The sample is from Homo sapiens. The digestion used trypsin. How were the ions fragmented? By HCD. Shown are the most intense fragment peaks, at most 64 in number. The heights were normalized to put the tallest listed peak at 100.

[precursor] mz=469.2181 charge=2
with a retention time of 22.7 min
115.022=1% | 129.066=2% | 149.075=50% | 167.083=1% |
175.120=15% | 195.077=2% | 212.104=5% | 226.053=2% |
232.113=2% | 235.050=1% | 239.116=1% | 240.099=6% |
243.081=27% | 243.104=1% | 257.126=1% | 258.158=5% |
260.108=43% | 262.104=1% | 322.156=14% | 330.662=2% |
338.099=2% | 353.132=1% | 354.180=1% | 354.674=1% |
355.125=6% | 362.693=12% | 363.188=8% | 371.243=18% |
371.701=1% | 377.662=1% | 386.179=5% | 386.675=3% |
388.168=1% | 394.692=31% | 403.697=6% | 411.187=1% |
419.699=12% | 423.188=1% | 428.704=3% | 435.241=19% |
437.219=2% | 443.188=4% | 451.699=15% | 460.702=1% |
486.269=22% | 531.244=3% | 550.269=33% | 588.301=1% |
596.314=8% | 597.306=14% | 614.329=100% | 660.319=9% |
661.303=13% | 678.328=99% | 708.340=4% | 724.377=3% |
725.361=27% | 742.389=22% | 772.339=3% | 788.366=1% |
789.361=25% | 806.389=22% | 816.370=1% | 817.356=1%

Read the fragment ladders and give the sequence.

Neutral mass 936.422 Da (precursor m/z 469.2181, 2+).

y ions, from the C-terminus, starting at water plus a proton (19.018):
y1 175.120: +156.102 = R
y2 322.156: +147.036 = M(+15.99)
y3 435.241: +113.085 = L/I
y4 550.269: +115.028 = D
y5 678.328: +128.059 = Q
y6 806.389: +128.061 = Q
Delta mass, final y ion to intact peptide (MH+): 131.04 = M

Reading from the N-terminal end, the b series starts at a proton (1.007):
b2 260.108: +259.101 = perhaps C(+57.02) + V, or M + Q (order unknown)
b3 388.168: +128.060 = Q

The matched peptide reads MQQDLM(ox)R and has a calculated mass of 936.416 Da. These steps cannot tell L from I.

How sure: confident, 99%
What each peak is:
175.120,y1
232.113,a2
243.081,b2-NH3
257.126,int QQ
258.158,y2-CH4SO
260.108,b2
322.156,y2
330.662,y5-H2O++
371.243,y3-CH4SO
371.701,y6-CH4SO++
388.168,b3
394.692,y6-H2O++
403.697,y6++
435.241,y3
437.219,prec-CH4SO++
460.702,prec-NH3++
486.269,y4-CH4SO
550.269,y4
614.329,y5-CH4SO
660.319,y5-H2O
661.303,y5-NH3
678.328,y5
742.389,y6-CH4SO
789.361,y6-NH3
806.389,y6